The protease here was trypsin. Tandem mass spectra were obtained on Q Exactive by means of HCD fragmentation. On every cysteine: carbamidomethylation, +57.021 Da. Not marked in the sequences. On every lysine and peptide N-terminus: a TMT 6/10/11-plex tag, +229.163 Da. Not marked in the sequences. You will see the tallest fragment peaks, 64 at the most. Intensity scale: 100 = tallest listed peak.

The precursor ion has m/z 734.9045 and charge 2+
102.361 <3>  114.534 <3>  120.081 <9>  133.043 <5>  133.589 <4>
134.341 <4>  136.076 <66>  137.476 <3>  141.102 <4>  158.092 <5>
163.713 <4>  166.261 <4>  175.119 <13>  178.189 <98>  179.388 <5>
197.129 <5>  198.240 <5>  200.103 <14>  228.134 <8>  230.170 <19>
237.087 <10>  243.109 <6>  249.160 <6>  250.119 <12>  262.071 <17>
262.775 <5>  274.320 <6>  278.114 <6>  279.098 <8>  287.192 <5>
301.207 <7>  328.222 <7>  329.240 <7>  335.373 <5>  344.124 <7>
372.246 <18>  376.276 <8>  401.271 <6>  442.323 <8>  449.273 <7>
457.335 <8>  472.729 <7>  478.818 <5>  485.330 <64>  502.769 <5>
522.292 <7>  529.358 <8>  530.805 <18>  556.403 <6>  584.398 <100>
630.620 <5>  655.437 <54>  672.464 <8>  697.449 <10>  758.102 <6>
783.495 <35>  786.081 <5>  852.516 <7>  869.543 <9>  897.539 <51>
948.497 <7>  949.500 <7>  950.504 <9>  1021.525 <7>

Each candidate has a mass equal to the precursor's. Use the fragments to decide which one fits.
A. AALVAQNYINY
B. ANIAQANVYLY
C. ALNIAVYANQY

A, namely AALVAQNYINY. Matching the b and y ions to the spectrum gives 7 for A, 1 for B and 1 for C.

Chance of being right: 99%
Peak labels: 301.21 = b(1) | 372.25 = b(2) | 485.33 = b(3) | 584.40 = b(4) | 655.44 = b(5) | 783.50 = b(6) | 897.54 = b(7) | 278.11 = y(2)-H2O | 279.10 = y(2)-NH3 | 457.34 = a(3) | 556.40 = a(4) | 869.54 = a(7) | 200.10 = int AQ | 228.13 = int IN | 243.11 = int QN | 136.08 = Imm-Y | 230.17 = cleaved tag